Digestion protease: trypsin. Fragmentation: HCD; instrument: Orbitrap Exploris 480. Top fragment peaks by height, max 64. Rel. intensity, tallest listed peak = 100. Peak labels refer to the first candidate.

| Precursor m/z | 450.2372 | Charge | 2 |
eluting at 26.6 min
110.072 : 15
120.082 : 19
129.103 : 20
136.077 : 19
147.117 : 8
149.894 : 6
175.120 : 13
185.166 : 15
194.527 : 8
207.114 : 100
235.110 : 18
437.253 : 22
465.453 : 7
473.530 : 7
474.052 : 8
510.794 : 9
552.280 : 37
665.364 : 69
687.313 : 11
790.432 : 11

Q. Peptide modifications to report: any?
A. Negative.

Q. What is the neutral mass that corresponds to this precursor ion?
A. It is 898.460 Da, since (m/z − 1.00728) × 2 gives that value.

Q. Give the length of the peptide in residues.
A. Number of residues: 7.

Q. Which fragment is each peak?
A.
y1: 175.12
y3: 437.25
y4: 552.28
y5: 665.36
b2: 235.11
a2: 207.11
immonium F: 120.08
immonium Y: 136.08

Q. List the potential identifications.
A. SFLDVYR
Match confidence: near certain

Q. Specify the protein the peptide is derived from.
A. Flavin-dependent thymidylate synthase (thyX, A0A8S0WLM2), residues 166 to 172.

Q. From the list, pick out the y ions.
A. y1, y3, y4 and y5.